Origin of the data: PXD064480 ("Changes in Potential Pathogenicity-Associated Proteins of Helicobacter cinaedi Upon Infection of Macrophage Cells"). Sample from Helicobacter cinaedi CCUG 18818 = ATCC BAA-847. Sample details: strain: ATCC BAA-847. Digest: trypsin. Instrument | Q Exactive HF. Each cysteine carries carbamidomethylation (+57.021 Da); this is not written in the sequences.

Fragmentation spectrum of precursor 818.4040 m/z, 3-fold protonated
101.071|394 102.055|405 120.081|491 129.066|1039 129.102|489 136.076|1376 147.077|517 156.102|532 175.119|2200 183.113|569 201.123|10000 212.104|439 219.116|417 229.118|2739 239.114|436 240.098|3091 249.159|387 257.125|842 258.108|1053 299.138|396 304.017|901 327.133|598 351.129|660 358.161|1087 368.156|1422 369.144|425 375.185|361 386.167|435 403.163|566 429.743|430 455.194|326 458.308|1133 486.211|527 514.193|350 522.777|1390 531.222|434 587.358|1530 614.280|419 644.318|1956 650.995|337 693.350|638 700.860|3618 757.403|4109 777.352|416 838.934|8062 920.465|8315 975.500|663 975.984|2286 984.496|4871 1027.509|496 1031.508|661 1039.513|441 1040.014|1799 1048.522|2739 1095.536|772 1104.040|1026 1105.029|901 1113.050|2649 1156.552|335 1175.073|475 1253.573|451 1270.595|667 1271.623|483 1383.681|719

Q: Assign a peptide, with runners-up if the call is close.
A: DIEQQYYIINEGERDEAIVR [high, 99%]

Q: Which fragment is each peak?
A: 101.071 immonium Q, 102.055 immonium E, 136.076 immonium Y, 175.119 y1, 201.123 a2, 229.118 b2, 240.098 internal EQ-H2O, 257.125 internal QQ, 258.108 internal EQ, 299.138 internal YY-CO, 327.133 internal YY, 358.161 b3, 368.156 internal EQQ-H2O, 386.167 internal EQQ, 429.743 y7++, 455.194 internal QYY, 458.308 y4, 522.777 y9++, 614.280 b5, 644.318 y11++, 700.860 y12++, 757.403 y13++, 838.934 y14++, 920.465 y15++, 975.984 y16-NH3++, 984.496 y16++, 1027.509 y9-NH3, 1039.513 y17-H2O++, 1040.014 y17-NH3++, 1048.522 y17++, 1104.040 y18-H2O++, 1113.050 y18++, 1156.552 y10-NH3, 1270.595 y11-NH3, 1383.681 y12-NH3

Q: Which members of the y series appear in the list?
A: y1, y4, y7, y9, y11, y12, y13, y14, y15, y16, y17 and y18.

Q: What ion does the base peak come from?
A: The peak at m/z 201.123 belongs to a2, i.e. the first 2 residues (DI), charge 1+, minus CO.